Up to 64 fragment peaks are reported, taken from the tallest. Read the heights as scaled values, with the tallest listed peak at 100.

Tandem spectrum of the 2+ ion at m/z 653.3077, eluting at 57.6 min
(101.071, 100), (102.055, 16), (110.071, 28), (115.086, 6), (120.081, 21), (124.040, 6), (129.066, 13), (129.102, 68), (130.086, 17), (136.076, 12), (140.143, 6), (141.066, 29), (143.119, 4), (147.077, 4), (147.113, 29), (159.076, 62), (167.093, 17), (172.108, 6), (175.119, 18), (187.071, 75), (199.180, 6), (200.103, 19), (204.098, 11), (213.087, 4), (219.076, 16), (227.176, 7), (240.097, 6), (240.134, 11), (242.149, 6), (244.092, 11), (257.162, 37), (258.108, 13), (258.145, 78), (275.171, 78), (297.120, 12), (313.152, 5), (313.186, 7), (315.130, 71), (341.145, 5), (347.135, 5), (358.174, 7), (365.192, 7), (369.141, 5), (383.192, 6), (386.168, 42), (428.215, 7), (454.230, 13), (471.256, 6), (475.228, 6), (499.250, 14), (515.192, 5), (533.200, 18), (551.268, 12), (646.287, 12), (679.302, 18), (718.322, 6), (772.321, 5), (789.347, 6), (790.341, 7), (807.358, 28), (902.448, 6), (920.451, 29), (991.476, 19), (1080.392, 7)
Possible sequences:
- GEQALQDAW(diox)QK (confidence 90%)
Molecular formula: C55H84N16O21; Monoisotopic mass: 1304.5997 Da; Intensity explained: 76%; Cleavages seen: 7 of 10; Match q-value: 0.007; Taxon: Homo sapiens; Residues whose order the peaks leave open: G1-E2, D7-W9
Identified fragments:
(101.071, 100) "immonium Q", (102.055, 16) "immonium E", (110.071, 28) "?", (115.086, 6) "?", (120.081, 21) "?", (124.040, 6) "?", (129.066, 13) "?", (129.102, 68) "y1-18", (130.086, 17) "y1-17", (136.076, 12) "?", (140.143, 6) "?", (141.066, 29) "?", (143.119, 4) "?", (147.077, 4) "?", (147.113, 29) "y1", (159.076, 62) "a2", (167.093, 17) "?", (172.108, 6) "int QA-28", (175.119, 18) "?", (187.071, 75) "b2", (199.180, 6) "?", (200.103, 19) "int QA", (204.098, 11) "?", (213.087, 4) "?", (219.076, 16) "?", (227.176, 7) "?", (240.097, 6) "int EQ-18", (240.134, 11) "?", (242.149, 6) "int LQ", (244.092, 11) "int QD", (257.162, 37) "y2-18", (258.108, 13) "int EQ", (258.145, 78) "y2-17", (275.171, 78) "y2", (297.120, 12) "b3-18", (313.152, 5) "?", (313.186, 7) "int QAL", (315.130, 71) "b3", (341.145, 5) "?", (347.135, 5) "int W(diox)Q", (358.174, 7) "a4", (365.192, 7) "?", (369.141, 5) "b4-17", (383.192, 6) "?", (386.168, 42) "b4", (428.215, 7) "int ALQD", (454.230, 13) "?", (471.256, 6) "a5", (475.228, 6) "y3-18", (499.250, 14) "b5", (515.192, 5) "?", (533.200, 18) "int QDAW(diox)", (551.268, 12) "y9-18^2", (646.287, 12) "?", (679.302, 18) "y5", (718.322, 6) "?", (772.321, 5) "?", (789.347, 6) "y6-18", (790.341, 7) "y6-17", (807.358, 28) "y6", (902.448, 6) "y7-18", (920.451, 29) "y7", (991.476, 19) "y8", (1080.392, 7) "?"

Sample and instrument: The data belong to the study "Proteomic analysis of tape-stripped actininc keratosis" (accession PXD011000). Organism: Homo sapiens. Recorded for this sample: material: skin stratum corneum (tape strip); clinical group: normal skin. Peptides were produced with trypsin as the protease. Spectra were recorded on Q Exactive using HCD fragmentation.